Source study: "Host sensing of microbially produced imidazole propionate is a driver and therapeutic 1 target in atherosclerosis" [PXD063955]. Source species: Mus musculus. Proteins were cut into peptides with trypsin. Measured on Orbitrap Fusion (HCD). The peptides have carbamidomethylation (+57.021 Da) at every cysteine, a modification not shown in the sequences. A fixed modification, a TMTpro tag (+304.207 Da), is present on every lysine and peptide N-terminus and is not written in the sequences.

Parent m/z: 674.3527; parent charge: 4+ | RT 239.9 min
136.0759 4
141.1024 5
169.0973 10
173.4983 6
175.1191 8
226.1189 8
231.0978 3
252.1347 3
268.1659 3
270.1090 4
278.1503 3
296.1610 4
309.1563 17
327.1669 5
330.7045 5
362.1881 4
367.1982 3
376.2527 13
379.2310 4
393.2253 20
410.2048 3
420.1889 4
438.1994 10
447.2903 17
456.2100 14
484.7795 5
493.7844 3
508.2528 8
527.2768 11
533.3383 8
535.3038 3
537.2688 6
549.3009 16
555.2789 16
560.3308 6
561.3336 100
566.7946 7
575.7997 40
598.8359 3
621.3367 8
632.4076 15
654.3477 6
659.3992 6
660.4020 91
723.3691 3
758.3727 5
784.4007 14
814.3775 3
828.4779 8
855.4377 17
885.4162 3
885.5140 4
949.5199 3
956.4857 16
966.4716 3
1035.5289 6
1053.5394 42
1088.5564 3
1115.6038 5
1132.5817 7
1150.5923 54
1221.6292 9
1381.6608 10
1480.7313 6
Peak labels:
- 175.1191: y1
- 393.2253: y3
- 508.2528: y4
- 621.3367: y5
- 784.4007: y6
- 855.4377: y7
- 956.4857: y8
- 1053.5394: y9
- 527.2768: y9^2
- 1150.5923: y10
- 575.7997: y10^2
- 1221.6292: y11
- 1381.6608: y12
- 1480.7313: y13
- 376.2527: b1
- 447.2903: b2
- 561.3336: b3
- 660.4020: b4
- 885.5140: b7
- 1115.6038: b9
- 1035.5289: y9-18
- 1132.5817: y10-18
- 566.7946: y10-18^2
- 533.3383: a3
- 632.4076: a4
- 141.1024: int(PA-28)
- 169.0973: int(PA)
- 226.1189: int(PAG)
- 231.0978: int(TE)
- 268.1659: int(VPA)
- 278.1503: int(PPT-18)
- 296.1610: int(PPT)
- 327.1669: int(PAGT)
- 367.1982: int(APPT)
- 456.2100: int(PAGTE)
- 555.2789: int(PAGTEV)
- 136.0759: Y immonium
Peptide matches:
* AANVPAGTEVVCAPPTAYIDFAR (confidence 0.99)
PTMs: only the fixed ones; Chemical formula: C114[13C]7H189N29[15N]2O36S; Theoretical neutral mass: 2693.3808 Da; Mass error: +0.3 ppm; Cleavages seen: 18 of 22; Neutral mass: 2693.382 Da; Termini: one end was not made by the enzyme; Stretches of unproven order: P5-G7, T8-E9, F21-A22